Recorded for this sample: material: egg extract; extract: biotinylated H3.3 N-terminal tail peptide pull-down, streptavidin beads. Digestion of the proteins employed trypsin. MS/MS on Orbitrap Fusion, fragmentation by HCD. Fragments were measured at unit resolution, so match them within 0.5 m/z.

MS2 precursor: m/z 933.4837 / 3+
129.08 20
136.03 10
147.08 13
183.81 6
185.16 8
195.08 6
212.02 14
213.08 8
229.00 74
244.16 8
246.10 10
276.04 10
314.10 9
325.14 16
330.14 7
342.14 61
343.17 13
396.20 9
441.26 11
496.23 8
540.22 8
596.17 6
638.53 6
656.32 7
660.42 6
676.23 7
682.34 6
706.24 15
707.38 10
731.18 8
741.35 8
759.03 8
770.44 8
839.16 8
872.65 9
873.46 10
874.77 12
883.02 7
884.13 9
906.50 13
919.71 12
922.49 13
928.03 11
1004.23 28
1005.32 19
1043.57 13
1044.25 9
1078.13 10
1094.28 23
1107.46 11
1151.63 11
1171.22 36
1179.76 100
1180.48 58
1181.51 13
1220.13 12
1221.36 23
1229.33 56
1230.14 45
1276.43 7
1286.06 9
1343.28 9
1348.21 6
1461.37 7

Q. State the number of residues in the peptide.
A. 25 residues long.

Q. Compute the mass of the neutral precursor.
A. 2797.429 Da, which is the difference m/z − 1.00728 multiplied by 3.

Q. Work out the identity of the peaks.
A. 129.08 -> y1-18, 136.03 -> imm Y, 147.08 -> y1, 212.02 -> b2-17, 229.00 -> b2, 246.10 -> y2, 314.10 -> a3, 325.14 -> b3-17, 342.14 -> b3, 441.26 -> b4, 496.23 -> y4, 638.53 -> y11^2+, 706.24 -> y6, 759.03 -> y13^2+, 873.46 -> y15^2+, 922.49 -> y16^2+, 1043.57 -> y18^2+, 1094.28 -> y19^2+, 1179.76 -> y21^2+, 1220.13 -> y22-18^2+, 1229.33 -> y22^2+, 1286.06 -> y23^2+

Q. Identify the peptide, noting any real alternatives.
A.
1. NNLVGNTNQVEVLQRDPNSPLYSVK | 99%

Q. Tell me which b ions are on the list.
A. b2, b3 and b4.

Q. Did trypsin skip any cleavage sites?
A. 1 altogether: after R15.